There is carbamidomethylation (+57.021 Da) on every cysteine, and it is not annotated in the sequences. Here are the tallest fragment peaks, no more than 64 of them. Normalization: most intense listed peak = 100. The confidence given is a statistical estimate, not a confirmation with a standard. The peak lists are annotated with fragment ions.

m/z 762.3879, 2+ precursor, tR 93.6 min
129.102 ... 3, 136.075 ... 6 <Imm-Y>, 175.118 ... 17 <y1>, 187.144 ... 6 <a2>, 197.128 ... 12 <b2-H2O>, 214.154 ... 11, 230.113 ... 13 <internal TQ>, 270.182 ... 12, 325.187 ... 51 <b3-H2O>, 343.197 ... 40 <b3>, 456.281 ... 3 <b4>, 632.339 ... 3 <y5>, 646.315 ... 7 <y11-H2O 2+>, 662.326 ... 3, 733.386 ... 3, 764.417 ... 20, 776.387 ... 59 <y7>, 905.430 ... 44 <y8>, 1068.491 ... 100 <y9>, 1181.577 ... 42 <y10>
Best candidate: ITQIYEGSSEIQR (prob. 99%)
Calculated mass: 1522.7627 Da
Precursor mass error: -1.0 ppm
Matched intensity: 89%
Bond coverage: 6 of 12
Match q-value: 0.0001
Protein: 3-sulfinopropanoyl-CoA desulfinase (PP_3492, Q88H69)
Protein positions: 359-371
Species: Pseudomonas putida
Precursor neutral mass: 1522.761 Da

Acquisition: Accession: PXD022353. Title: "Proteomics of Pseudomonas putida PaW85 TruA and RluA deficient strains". Sample from Pseudomonas putida KT2440. Sample conditions: strain: PaW85 (KT2440 isogenic); material: whole cells; genotype: wild type; medium: M9 glucose + casamino acids; time: mid-log phase. The protease used was trypsin. Mass spectrometer used: LTQ Orbitrap XL.